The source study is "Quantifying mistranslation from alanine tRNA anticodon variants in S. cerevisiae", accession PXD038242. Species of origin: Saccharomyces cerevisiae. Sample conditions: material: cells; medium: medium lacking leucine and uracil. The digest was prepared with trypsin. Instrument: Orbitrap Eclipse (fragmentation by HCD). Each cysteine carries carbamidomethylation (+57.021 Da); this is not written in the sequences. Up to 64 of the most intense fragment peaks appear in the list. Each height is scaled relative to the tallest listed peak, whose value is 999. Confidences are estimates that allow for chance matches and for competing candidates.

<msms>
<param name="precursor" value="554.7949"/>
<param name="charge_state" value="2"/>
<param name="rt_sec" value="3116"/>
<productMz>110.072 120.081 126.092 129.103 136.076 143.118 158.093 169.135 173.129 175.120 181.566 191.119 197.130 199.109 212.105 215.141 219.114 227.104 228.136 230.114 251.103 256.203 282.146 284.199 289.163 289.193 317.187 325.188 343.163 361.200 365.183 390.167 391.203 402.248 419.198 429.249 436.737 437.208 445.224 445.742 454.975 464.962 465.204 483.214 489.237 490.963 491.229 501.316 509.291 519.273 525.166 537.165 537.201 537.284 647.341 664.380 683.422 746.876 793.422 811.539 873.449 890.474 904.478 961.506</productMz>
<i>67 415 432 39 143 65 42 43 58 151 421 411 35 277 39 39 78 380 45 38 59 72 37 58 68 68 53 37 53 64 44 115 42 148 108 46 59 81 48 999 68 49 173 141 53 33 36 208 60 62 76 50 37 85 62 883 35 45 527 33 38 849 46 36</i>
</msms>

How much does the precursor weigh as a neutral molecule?
From (m/z − 1.00728) × 2 we get 1107.575 Da.

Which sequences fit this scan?
AFPEYVLNR
How sure: 0.99
Alternative assignments: -

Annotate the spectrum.
175.120 -> y1, 289.163 -> y2, 402.248 -> y3, 501.316 -> y4, 664.380 -> y5, 793.422 -> y6, 890.474 -> y7, 445.742 -> y7++, 519.273 -> y8++, 219.114 -> b2, 158.093 -> y1-NH3, 873.449 -> y7-NH3, 436.737 -> y7-H2O++, 191.119 -> a2, 199.109 -> int(PE-CO), 227.104 -> int(PE), 228.136 -> int(LN), 390.167 -> int(PEY), 489.237 -> int(PEYV), 120.081 -> immonium F, 136.076 -> immonium Y

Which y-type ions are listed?
y1, y2, y3, y4, y5, y6, y7 and y8.

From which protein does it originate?
Ribosomal lysine N-methyltransferase 1 (RKM1, Q08961), residues 214 to 222.

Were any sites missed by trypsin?
None were missed.